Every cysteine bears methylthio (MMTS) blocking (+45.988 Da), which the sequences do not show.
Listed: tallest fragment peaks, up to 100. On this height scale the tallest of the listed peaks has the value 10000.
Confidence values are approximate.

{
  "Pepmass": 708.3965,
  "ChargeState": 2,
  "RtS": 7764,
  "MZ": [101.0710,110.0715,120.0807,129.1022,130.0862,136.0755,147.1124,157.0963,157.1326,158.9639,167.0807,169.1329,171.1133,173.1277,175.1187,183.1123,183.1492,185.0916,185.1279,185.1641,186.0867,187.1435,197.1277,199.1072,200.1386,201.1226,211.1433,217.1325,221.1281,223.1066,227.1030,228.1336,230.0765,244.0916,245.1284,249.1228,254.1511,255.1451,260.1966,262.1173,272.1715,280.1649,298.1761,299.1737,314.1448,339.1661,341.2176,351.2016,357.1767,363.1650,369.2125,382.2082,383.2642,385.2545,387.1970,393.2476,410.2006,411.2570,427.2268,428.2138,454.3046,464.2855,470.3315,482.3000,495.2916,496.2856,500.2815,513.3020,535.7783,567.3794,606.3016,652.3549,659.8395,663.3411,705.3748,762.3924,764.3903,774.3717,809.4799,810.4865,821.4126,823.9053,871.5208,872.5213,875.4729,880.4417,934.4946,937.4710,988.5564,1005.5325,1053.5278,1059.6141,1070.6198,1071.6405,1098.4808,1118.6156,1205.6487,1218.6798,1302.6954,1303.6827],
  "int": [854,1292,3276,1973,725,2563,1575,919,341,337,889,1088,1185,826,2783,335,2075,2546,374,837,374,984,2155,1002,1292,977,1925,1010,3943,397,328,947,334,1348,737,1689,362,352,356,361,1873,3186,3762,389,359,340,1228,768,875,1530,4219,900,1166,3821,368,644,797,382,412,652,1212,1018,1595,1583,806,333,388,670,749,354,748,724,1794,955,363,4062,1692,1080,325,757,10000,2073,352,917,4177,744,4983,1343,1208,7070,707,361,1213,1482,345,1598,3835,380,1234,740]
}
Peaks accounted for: y1+ +R at 175.12 | y2+ +P at 272.17 | y3+ +I at 385.25 | y4+ +D at 500.28 | y5+ +Y at 663.34 | y6+ +T at 764.39 | y7+ +G at 821.41 | y8+ +L at 934.49 | y9+ +A at 1005.53 | y10+ +I at 1118.62 | y11+ +S at 1205.65 | y12+ +P at 1302.70 | b2+ +IP at 211.14 | b3+ +S at 298.18 | b4+ +I at 411.26 | b5+ +A at 482.30 | y2-NH3+ at 255.15 | b3-H2O+ at 280.16 | b4-H2O+ at 393.25 | b5-H2O+ at 464.29 | a2+ at 183.15 | a4+ at 383.26 | internal PS-CO at 157.10 | internal IA-CO at 157.13 | internal PS-H2O at 167.08 | internal LG at 171.11 | internal SI-CO at 173.13 | internal SI-H2O at 183.11 | internal PS at 185.09 | internal IA at 185.13 | internal SI at 201.12 | internal PSIA at 369.21 | imm(Y) at 136.08
Proposed peptide: IPSIALGTYDIPR
Chance of being right: 0.99
Modifications: none; Matched intensity: 51%; Cleavages seen: 12 of 12; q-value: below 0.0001; Protein: Uncharacterized oxidoreductase YJR096W (YJR096W, P47137); Protein positions: 14-26; Organism: Saccharomyces cerevisiae; Neutral mass: 1414.778 Da

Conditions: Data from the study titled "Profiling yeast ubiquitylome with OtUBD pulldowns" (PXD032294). Material from Saccharomyces cerevisiae was analysed. Recorded for this sample: material: whole cell lysate, affinity pulldown eluate; medium: YPD; time: mid-exponential phase. The proteins had been digested by trypsin. MS/MS acquired on Q Exactive.